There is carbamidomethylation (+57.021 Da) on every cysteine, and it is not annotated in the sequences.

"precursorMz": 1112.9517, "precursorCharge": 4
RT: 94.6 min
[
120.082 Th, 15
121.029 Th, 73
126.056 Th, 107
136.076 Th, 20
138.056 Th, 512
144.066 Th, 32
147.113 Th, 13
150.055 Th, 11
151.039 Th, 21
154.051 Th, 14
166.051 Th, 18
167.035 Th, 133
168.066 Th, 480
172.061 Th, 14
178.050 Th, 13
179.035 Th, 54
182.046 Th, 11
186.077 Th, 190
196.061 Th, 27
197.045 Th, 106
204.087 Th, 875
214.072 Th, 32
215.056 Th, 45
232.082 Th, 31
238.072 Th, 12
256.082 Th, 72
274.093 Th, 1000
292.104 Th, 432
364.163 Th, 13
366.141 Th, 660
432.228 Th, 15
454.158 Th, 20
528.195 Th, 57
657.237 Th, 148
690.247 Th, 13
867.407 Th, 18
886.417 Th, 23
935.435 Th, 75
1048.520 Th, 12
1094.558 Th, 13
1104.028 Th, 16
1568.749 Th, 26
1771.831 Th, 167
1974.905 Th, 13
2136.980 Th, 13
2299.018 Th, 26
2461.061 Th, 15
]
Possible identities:
1. AFNSTLPTMAQMEK, glycosylated (about 2880 Da of glycan, composition uncertain) (confidence 0.90)
Explained peaks: 120.082 = imm(F) | 138.056 = oxonium HexNAc fragment | 144.066 = oxonium HexNAc fragment | 147.113 = y1 | 168.066 = oxonium HexNAc-2H2O | 186.077 = oxonium HexNAc-H2O | 204.087 = oxonium HexNAc | 366.141 = oxonium HexHexNAc | 528.195 = oxonium Hex2HexNAc | 886.417 = Y1²⁺ | 935.435 = y8 | 1048.520 = y9 | 1568.749 = Y0 | 1771.831 = Y1 | 1974.905 = Y2 | 2136.980 = Y3 | 2299.018 = Y4 | 2461.061 = Y5

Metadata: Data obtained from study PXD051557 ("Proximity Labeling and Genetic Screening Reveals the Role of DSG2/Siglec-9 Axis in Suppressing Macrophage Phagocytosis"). Sample from Homo sapiens. The sample: strain: A375 melanoma cell line; material: cells; extract: streptavidin enrichment of biotinylated proteins. Peptides were produced with trypsin as the protease. Note that the data were acquired on Q Exactive with HCD fragmentation.